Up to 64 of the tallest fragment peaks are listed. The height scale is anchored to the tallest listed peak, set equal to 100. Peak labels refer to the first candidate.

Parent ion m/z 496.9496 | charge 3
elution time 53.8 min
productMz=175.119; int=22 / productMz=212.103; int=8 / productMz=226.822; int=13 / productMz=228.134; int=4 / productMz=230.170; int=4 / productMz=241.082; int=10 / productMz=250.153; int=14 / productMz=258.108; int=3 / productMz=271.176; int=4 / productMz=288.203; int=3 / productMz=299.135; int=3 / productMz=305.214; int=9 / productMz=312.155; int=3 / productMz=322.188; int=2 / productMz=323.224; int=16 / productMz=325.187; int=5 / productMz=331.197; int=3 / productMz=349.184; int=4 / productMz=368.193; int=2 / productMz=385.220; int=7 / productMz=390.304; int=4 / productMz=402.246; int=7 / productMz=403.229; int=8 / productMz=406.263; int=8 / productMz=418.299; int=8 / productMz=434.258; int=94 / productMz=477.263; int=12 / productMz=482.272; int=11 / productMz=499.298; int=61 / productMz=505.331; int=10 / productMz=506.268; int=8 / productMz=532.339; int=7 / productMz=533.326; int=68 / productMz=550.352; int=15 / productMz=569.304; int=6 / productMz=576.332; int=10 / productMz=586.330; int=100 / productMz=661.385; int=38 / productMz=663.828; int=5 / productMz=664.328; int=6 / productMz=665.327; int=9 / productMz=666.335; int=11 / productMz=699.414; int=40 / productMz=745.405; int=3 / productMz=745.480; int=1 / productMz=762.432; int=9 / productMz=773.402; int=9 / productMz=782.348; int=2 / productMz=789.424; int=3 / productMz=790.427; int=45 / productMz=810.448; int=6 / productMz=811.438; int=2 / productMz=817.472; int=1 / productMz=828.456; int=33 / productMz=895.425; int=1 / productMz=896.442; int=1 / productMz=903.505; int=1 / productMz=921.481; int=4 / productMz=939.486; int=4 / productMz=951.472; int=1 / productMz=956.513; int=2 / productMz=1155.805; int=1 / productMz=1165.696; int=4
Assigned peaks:
175.119	y1
212.103	PN internal
228.134	VQ internal
250.153	y4++
258.108	QE internal
271.176	y2-NH3
288.203	y2
299.135	SPN internal
305.214	cleaved tag
325.187	PNL internal
385.220	y3-NH3
402.246	y3
406.263	a1
434.258	b1
482.272	y4-NH3
499.298	y4
505.331	a2
533.326	b2
569.304	y5-NH3
586.330	y5
661.385	b3
699.414	y6
762.432	a4
773.402	b4-NH3
790.427	b4
810.448	y7-H2O
828.456	y7
903.505	b5
939.486	y8-NH3
956.513	y8
Possible peptides:
- (+304.21)-EVQEISPNLR | 99%
PTMs: a TMTpro tag on the N-terminus; Molecular formula: C58[13C]7H110N16[15N]2O21; Theoretical neutral mass: 1487.8268 Da; Cleavages seen: 9 of 9; Observed mass: 1487.827 Da; Stretches of unproven order: none

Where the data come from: Proteins were proteolysed with trypsin. Data were collected on Orbitrap Fusion Lumos.